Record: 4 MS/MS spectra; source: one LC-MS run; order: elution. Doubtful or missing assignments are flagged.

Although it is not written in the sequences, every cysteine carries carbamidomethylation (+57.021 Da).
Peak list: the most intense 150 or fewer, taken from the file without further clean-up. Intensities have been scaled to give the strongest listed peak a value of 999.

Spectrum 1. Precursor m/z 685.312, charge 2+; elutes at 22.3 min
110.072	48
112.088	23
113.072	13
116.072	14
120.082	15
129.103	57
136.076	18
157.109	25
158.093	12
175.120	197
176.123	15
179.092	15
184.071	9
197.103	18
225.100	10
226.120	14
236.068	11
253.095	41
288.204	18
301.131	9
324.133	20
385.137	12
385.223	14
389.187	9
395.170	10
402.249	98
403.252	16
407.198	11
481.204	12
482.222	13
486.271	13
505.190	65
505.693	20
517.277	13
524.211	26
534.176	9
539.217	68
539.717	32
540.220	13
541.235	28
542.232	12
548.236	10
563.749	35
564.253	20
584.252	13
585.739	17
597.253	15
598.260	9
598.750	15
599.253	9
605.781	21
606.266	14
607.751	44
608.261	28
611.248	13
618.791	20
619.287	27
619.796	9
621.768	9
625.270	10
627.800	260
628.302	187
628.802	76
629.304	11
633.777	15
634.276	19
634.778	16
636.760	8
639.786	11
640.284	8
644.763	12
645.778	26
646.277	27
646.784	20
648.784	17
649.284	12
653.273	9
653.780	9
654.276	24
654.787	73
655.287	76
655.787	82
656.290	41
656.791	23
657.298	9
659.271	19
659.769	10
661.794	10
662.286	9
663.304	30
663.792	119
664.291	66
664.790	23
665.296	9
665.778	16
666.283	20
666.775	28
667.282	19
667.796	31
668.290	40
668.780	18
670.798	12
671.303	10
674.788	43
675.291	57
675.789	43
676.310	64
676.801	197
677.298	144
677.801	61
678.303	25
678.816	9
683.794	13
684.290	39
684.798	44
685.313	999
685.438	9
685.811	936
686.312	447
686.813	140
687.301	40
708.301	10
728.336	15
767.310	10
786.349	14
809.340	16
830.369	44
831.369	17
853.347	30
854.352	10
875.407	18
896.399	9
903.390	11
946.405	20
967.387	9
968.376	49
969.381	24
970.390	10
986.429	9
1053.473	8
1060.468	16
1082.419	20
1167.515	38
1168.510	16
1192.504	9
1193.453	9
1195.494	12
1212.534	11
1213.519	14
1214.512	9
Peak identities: y1 +R (175.120), y2 +I (288.204), y3 +N (402.249), y4 +D (517.277), y8(2+) (482.222), y9(2+) +Y (563.749), y10(2+) +K (627.800), b3 +DKY (407.198), b7 (853.347), b8 +D (968.376), b9 +N (1082.419), b10 +I (1195.494), y1-18 (157.109), y1-17 (158.093), y3-17 (385.223), y6-17 (708.301), y7-17 (809.340), y8-17 (946.405), y10-18(2+) (618.791), y10-17(2+) (619.287), b2-18 (226.120), b3-18 (389.187), a10 (1167.515), precursor-18(2+) (676.310), precursor-17(2+) (676.801), precursor(2+) (685.313), int(YH) (301.131), imm H (110.072), imm R-17 (112.088), imm Y (136.076), y1 isotope (176.123), y3 isotope (403.252), y9(2+) isotope (564.253), y10(2+) isotope (628.302), y10(2+) 2nd isotope (628.802), y10(2+) 3rd isotope (629.304), precursor-17(2+) isotope (677.298), precursor-17(2+) 2nd isotope (677.801), precursor-17(2+) 3rd isotope (678.303), precursor(2+) isotope (685.811), precursor(2+) 2nd isotope (686.312), precursor(2+) 3rd isotope (686.813), b7 isotope (854.352), b8 isotope (969.381), b8 2nd isotope (970.390), a10 isotope (1168.510)
Peptide call: DKYHTGEDNIR with a sodium ion in place of a proton (+21.982 Da) (unlocalised) [fairly confident]

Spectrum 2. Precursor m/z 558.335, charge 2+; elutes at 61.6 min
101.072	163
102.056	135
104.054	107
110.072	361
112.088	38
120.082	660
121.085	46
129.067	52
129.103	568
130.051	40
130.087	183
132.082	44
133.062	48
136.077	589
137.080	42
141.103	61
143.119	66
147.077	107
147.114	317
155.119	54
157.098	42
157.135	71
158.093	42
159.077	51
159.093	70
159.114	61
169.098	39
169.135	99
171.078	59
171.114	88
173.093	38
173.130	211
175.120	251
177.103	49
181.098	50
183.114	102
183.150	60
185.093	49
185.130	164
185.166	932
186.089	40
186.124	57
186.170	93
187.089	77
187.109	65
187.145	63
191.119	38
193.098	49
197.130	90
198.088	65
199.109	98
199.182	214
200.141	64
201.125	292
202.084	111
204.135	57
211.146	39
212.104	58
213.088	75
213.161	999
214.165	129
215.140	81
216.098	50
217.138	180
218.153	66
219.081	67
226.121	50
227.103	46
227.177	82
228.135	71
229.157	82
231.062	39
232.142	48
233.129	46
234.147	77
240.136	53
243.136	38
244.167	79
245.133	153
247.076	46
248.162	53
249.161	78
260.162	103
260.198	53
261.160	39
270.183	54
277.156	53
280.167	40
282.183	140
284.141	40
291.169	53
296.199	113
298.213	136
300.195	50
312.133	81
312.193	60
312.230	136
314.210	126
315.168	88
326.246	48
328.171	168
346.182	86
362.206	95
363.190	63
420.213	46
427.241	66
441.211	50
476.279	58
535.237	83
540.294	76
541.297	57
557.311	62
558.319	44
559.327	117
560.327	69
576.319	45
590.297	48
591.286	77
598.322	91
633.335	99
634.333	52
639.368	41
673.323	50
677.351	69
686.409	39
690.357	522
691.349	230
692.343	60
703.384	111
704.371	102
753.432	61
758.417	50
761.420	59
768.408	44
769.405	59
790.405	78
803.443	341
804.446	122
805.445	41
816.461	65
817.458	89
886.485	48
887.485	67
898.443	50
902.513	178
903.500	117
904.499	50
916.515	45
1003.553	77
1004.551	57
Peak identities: y1 +R (175.120), y2 +G (232.142), y6 (576.319), y7 +G (633.335), y8 +G (690.357), y9 +I (803.443), y10 +V (902.513), b2 +VL (213.161), b3 +V (312.230), y1-17 (158.093), a2 (185.166), int(GGT-18) (198.088), int(GGT) (216.098), int(IGG) (228.135), int(VIG) (270.183), int(LVI) (326.246), imm R-17 (112.088), a2 isotope (186.170), b2 isotope (214.165), y7 isotope (634.333), y9 isotope (804.446), y9 2nd isotope (805.445)
Peptide call: VLVIGGGTSVGR isolated at M+1 [leaning]

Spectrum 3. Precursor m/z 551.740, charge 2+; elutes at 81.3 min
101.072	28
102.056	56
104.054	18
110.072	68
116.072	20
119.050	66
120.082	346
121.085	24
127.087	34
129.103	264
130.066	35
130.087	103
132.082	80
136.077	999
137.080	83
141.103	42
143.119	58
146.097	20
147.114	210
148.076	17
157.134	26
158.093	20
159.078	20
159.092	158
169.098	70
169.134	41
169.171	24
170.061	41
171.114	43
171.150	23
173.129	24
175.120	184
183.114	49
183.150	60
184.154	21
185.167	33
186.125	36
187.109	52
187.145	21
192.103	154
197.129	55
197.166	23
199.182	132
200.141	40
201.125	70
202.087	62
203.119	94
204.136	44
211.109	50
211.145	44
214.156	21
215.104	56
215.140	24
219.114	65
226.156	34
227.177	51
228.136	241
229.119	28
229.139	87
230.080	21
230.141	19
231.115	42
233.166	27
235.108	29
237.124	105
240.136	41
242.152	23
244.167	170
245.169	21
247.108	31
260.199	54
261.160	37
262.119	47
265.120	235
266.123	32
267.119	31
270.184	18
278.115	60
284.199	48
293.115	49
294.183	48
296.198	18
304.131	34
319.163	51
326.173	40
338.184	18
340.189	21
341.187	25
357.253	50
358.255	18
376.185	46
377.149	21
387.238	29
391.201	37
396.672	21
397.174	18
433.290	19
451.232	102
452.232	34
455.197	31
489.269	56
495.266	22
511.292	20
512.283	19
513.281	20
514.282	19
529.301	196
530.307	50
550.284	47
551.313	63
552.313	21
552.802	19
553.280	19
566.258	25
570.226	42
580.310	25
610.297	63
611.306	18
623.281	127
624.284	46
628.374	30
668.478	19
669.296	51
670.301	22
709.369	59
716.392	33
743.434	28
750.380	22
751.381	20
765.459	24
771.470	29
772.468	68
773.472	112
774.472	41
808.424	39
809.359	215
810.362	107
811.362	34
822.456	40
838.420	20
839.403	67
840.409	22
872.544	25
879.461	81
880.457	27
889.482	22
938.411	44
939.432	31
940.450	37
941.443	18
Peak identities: y1 +R (175.120), y3 +FE (451.232), y4 +D (566.258), y5 +G (623.281), y6 +W (809.359), y7 +E (938.411), b2 +YE (293.115), y1-17 (158.093), y6-17(2+) (396.672), a2 (265.120), imm E (102.056), imm F (120.082), imm Y (136.077), imm W (159.092), imm F isotope (121.085), imm Y isotope (137.080), a2 isotope (266.123), y6-17(2+) isotope (397.174), y3 isotope (452.232), y5 isotope (624.284), y6 isotope (810.362), y6 2nd isotope (811.362)
Peptide call: YEWGDFER isolated at M+1 [fairly confident]

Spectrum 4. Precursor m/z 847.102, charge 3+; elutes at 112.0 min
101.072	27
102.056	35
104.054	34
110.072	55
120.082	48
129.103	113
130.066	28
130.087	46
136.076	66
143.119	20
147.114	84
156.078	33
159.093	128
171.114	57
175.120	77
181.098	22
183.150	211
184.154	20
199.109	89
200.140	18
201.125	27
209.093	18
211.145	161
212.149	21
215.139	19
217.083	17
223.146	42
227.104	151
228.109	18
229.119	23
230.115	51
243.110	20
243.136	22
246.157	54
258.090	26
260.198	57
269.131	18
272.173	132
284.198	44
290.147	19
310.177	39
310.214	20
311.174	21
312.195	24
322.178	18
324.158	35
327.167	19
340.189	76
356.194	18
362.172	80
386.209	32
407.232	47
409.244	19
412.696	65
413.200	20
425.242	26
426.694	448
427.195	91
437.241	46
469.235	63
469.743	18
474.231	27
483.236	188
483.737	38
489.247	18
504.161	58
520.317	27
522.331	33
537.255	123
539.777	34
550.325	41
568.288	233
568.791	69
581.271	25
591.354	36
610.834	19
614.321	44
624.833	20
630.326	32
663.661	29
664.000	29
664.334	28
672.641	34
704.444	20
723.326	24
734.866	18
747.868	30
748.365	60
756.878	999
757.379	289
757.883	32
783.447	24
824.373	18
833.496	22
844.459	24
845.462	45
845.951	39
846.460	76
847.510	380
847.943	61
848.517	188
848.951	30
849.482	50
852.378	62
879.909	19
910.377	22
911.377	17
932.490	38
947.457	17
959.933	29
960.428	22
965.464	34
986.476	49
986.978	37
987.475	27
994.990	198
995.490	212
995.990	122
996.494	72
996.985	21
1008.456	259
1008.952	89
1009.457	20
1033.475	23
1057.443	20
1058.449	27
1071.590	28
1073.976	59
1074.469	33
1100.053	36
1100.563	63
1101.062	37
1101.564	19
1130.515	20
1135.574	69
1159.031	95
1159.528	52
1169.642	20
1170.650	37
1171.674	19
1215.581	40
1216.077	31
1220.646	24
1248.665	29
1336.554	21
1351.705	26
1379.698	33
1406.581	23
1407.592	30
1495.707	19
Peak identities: y1 +K (147.114), y2 +L (260.198), y5 +SML (591.354), y6 +I (704.444), y7 +E (833.496), y17(2+) (994.990), y19(2+) +PI (1100.053), b2 +LP (211.145), b3 +E (340.189), b4 +P (437.241), b5 +I (550.325), y1-18 (129.103), y1-17 (130.087), y17-17(2+) (986.476), b3-18 (322.178), b17-18(2+) (965.464), a2 (183.150), a3 (312.195), a4 (409.244), a5 (522.331), imm Q (101.072), imm E (102.056), imm M (104.054), a2 isotope (184.154), b2 isotope (212.149), y17-17(2+) isotope (986.978), y17-17(2+) 2nd isotope (987.475), y17(2+) isotope (995.490), y17(2+) 2nd isotope (995.990), y17(2+) 3rd isotope (996.494), y19(2+) isotope (1100.563), y19(2+) 2nd isotope (1101.062), y19(2+) 3rd isotope (1101.564)
Peptide call: LPEPIPTQNNDDENKEISMLLK isolated at M+1 [fairly confident]

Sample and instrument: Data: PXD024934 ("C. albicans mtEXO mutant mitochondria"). The sample material stems from Candida albicans. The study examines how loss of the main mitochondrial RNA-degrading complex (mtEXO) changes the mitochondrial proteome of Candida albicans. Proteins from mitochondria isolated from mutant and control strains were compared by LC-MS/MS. Conditions of this sample: material: isolated mitochondria; extract: FASP trypsin digest. The peptides come from proteins digested with trypsin. MS instrument: LTQ Orbitrap Elite | fragmentation: HCD.